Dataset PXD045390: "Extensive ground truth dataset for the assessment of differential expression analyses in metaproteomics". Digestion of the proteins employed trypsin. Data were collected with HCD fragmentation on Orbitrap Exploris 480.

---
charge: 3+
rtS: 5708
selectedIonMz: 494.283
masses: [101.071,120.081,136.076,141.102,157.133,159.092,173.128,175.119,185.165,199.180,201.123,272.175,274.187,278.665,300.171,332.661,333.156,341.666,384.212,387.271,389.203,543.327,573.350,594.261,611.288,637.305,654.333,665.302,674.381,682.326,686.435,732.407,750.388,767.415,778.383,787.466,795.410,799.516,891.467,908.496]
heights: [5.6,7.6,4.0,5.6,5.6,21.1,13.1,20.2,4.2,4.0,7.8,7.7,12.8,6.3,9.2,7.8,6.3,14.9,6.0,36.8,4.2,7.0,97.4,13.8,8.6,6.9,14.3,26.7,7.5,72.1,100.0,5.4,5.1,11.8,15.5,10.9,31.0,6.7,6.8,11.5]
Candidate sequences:
* QDRPNAILWLVR	99%
Modifications: none
Elemental formula: C67H109N21O17
Theoretical neutral mass: 1479.8310 Da
Share of listed intensity explained: 85%
Observed mass: 1479.827 Da
Order taken from the database: Q1-N5
Ions assigned: 101.071 a1 | 159.092 Imm-W | 175.119 y1 | 272.175 int. LW-CO | 274.187 y2 | 278.665 y4-NH3++ | 300.171 int. LW | 332.661 b6-H2O++ | 333.156 b6-NH3++ | 341.666 b6++ | 387.271 y3 | 389.203 b7-H2O++ | 573.350 y4 | 594.261 b5-NH3 | 611.288 b5 | 654.333 a6 | 665.302 b6-NH3 | 682.326 b6 | 686.435 y5 | 767.415 a7 | 778.383 b7-NH3 | 795.410 b7 | 799.516 y6 | 891.467 b8-NH3 | 908.496 b8